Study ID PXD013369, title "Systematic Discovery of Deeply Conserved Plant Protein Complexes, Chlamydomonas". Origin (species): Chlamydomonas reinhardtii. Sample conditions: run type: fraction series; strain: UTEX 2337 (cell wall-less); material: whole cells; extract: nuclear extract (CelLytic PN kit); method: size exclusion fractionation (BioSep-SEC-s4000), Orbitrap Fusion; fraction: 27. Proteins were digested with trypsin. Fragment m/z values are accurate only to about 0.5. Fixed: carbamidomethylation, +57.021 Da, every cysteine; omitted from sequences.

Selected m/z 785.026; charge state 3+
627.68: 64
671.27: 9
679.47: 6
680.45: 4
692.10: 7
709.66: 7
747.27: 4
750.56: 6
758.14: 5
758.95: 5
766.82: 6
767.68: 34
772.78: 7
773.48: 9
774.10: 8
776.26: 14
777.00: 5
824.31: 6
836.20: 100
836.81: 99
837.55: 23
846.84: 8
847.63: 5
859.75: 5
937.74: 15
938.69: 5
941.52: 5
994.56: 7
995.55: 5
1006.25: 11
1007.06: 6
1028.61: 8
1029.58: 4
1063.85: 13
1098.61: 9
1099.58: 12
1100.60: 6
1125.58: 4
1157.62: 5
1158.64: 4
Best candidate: NLDHGVTGEAMAESFDAFEKGK (prob. 0.90)
Monoisotopic mass: 2352.0692 Da; Taxon: Chlamydomonas reinhardtii; Precursor neutral mass: 2352.056 Da
Assignments: 679.47 [y6] | 941.52 [y8] | 1028.61 [y9] | 1157.62 [y10] | 859.75 [y16^2] | 937.74 [y18^2] | 1006.25 [y19^2] | 1063.85 [y20^2] | 994.56 [b10] | 1125.58 [b11] | 671.27 [y19^3 or y12-18^2] | 995.55 [b10 M+1] | 1029.58 [y9 M+1] | 1158.64 [y10 M+1]